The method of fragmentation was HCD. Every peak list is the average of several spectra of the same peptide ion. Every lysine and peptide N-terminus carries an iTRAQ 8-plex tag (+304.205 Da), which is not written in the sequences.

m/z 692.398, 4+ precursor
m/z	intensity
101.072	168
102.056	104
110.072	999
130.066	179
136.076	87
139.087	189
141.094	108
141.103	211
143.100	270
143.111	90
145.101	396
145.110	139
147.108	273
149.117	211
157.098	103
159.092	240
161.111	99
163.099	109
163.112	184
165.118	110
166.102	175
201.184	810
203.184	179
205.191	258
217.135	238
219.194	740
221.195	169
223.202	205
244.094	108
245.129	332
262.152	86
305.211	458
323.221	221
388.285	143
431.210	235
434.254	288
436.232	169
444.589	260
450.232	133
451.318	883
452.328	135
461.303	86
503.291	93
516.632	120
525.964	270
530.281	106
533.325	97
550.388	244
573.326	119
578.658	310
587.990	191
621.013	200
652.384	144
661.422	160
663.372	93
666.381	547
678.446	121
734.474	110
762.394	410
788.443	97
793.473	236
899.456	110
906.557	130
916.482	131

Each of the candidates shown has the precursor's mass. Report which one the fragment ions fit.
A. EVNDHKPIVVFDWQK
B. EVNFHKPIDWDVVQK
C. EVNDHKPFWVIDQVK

C (EVNDHKPFWVIDQVK). b and y ions matched in the spectrum: 8 for A, 4 for B and 16 for C.

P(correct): 99%
Assignments: y1 = 451.318; y2 = 550.388; y3 = 678.446; y4 = 793.473; y5 = 906.557; b1 = 434.254; b2 = 533.325; b4 = 762.394; b5 = 899.456; b5^2+ = 450.232; b6^2+ = 666.381; b6^3+ = 444.589; b8^2+ = 788.443; b8^3+ = 525.964; b9^3+ = 587.990; b10^3+ = 621.013; y3-NH3 = 661.422; internal-PFW = 431.210; internal-PFWV = 530.281; Imm-Q = 101.072; Imm-E = 102.056; Imm-H = 110.072; Imm-W = 159.092; tag ion = 305.211; y1 iso1 = 452.328